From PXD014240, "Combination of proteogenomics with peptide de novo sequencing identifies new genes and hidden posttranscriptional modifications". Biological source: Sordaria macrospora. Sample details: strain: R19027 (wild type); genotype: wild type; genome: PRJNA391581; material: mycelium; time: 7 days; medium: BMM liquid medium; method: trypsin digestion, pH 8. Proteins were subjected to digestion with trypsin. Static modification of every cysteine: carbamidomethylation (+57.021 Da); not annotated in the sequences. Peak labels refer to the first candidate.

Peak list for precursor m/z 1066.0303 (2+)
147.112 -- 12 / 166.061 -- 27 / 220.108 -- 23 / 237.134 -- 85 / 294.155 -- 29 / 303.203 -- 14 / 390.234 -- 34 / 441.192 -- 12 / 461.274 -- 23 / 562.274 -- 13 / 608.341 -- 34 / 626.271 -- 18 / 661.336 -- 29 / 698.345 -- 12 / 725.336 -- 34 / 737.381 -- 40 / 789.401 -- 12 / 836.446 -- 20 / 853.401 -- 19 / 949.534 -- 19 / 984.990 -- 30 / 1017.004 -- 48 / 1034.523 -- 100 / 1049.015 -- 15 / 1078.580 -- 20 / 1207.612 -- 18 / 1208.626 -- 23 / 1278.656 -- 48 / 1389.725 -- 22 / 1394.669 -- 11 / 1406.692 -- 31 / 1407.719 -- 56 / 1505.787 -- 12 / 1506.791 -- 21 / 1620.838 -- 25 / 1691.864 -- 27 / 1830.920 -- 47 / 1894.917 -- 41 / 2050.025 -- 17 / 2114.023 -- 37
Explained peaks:
147.112 y1 +K
303.203 y3 +GV
390.234 y4 +S
461.274 y5 +A
608.341 y6 +F
737.381 y7 +E
836.446 y8 +V
949.534 y9 +L
1078.580 y10 +E
1207.612 y11 +E
1278.656 y12 +A
1406.692 y13 +Q
1505.787 y14 +V
1894.917 y18
237.134 b2 +VH
294.155 b3 +G
441.192 b4 +M[+15.9949]
626.271 b6 +AN
725.336 b7 +V
853.401 b8 +Q
1394.669 b13
1830.920 y18-CH4SO
562.274 b6-CH4SO
661.336 b7-CH4SO
789.401 b8-CH4SO
1506.791 y14 M+1
Top candidate: VHGM[+15.9949]ANVQAEELVEFASGVK
Assignment confidence: almost certain
Next best: n/a
Calculated mass: 2130.0416 Da
Share of listed intensity explained: 60%
Cleavages seen: 16 of 19
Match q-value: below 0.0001
Source protein: ATP synthase subunit alpha (SMACR_05959, A0A8S8ZW40)
Position in protein: 82-101
Taxon: Sordaria macrospora
Neutral mass: 2130.046 Da